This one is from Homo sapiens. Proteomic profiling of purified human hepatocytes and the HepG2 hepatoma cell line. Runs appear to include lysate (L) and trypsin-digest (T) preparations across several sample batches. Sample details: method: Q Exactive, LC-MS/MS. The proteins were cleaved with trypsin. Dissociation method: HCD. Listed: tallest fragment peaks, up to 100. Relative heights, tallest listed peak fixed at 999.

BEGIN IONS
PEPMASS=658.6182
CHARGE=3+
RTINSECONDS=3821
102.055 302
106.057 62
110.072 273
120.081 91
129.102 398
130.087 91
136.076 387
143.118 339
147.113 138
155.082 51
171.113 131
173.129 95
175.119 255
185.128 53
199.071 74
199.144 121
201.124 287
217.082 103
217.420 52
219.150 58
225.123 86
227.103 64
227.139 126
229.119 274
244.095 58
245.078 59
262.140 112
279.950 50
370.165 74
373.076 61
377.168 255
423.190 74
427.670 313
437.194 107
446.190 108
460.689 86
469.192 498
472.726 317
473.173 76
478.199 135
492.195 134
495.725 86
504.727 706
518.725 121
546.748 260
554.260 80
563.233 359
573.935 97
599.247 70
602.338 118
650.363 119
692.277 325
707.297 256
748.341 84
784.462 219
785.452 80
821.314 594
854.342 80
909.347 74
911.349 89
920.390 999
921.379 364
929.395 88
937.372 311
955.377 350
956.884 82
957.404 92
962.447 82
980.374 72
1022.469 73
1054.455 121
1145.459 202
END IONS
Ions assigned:
ion	m/z
y8	920.390
y7	821.314
b7-H2O^2	469.192
y1-H2O	129.102
Y immonium	136.076
y5	563.233
b7	955.377
y6	692.277
b6^2	427.670
b7-H2O	937.372
E immonium	102.055
int TV	201.124
int VE	229.119
b5	707.297
y3	377.168
y1	147.113
b7^2	478.199
y4	492.195
int VV	199.144
b8-H2O^2	518.725
b8	1054.455
y2	262.140
int TV-CO	173.129
y1-NH3	130.087
y8^2	460.689
b6	854.342
Call: YREEEM[Oxidation]TVVEEADDDK - firm
PTMs: oxidation on M6
Mass error: +6.1 ppm
Cleavages seen: 11 of 15
From protein: Beta-catenin-like protein 1 (CTNNBL1, Q8WYA6)
Protein positions: 41-56
Precursor neutral mass: 1972.833 Da